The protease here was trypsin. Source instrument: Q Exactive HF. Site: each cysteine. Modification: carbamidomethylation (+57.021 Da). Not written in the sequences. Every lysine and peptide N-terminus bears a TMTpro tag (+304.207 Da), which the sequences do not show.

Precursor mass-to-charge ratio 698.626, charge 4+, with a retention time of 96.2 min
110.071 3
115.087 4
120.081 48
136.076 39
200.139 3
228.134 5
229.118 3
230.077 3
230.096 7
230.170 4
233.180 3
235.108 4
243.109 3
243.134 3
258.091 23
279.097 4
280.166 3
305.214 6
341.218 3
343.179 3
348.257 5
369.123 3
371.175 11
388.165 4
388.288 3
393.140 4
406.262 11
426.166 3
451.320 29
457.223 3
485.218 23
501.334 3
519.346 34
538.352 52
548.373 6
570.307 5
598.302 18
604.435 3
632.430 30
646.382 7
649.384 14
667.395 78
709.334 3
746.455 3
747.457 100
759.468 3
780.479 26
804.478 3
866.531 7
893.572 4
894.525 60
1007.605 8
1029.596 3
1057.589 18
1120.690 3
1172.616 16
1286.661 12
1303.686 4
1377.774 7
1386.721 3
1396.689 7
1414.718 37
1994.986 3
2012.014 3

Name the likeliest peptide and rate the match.
TLIDFYDNQPCINLIESK (0.99)

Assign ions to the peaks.
451.320: y_1
538.352: y_2
667.395: y_3
780.479: y_4
1007.605: y_6
1120.690: y_7
1377.774: y_9
406.262: b_1
519.346: b_2
632.430: b_3
747.457: b_4
894.525: b_5
1057.589: b_6
1172.616: b_7
1286.661: b_8
1414.718: b_9
2012.014: b_14
649.384: y_3-H2O
501.334: b_2-H2O
1994.986: b_14-NH3
604.435: a_3
866.531: a_5
1029.596: a_6
1386.721: a_9
200.139: int(IN-CO)
228.134: int(IN)
229.118: int(ID)
230.077: int(DN)
230.096: int(PC-CO)
243.109: int(NQ)
243.134: int(IE)
258.091: int(PC)
279.097: int(YD)
341.218: int(INL)
371.175: int(PCI)
388.165: int(CIN)
393.140: int(YDN)
426.166: int(DFY)
485.218: int(PCIN)
598.302: int(PCINL)
120.081: imm(F)
136.076: imm(Y)
305.214: whole tag

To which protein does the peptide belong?
Unconventional myosin-Va (Myo5a, Q9QYF3), residues 485 to 502.